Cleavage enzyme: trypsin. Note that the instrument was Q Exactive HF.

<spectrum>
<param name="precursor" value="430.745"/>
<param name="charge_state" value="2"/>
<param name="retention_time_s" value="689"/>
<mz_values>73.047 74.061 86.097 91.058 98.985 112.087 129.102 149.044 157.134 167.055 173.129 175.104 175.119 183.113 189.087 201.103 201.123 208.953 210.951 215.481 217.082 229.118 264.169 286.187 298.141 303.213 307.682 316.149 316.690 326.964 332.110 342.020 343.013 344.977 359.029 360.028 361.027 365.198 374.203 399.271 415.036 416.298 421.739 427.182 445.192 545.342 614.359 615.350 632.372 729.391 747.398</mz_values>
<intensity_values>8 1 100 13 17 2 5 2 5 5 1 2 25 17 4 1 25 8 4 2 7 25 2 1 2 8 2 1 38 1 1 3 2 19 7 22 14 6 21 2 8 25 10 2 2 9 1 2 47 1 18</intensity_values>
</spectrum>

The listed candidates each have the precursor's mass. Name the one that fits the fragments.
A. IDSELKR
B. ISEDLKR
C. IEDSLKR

A; IDSELKR. Count of matched b and y ions: 11 for A, 7 for B and 6 for C.

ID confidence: very high, 99%
Peak labels: 86.10 = imm. L/I; 632.37 = y5; 316.69 = y5(2+); 175.12 = y1; 229.12 = b2; 201.12 = a2; 416.30 = y3; 374.20 = y6(2+); 747.40 = y6; 421.74 = precursor-H2O(2+); 545.34 = y4; 303.21 = y2; 217.08 = internal SE; 365.20 = y6-H2O(2+); 189.09 = internal SE-CO; 307.68 = y5-H2O(2+); 399.27 = y3-NH3; 427.18 = b4-H2O; 615.35 = y5-NH3; 264.17 = y4-H2O(2+); 445.19 = b4; 112.09 = imm. R-NH3; 298.14 = b3-H2O; 729.39 = y6-H2O; 614.36 = y5-H2O; 316.15 = b3; 286.19 = y2-NH3; 332.11 = internal DSE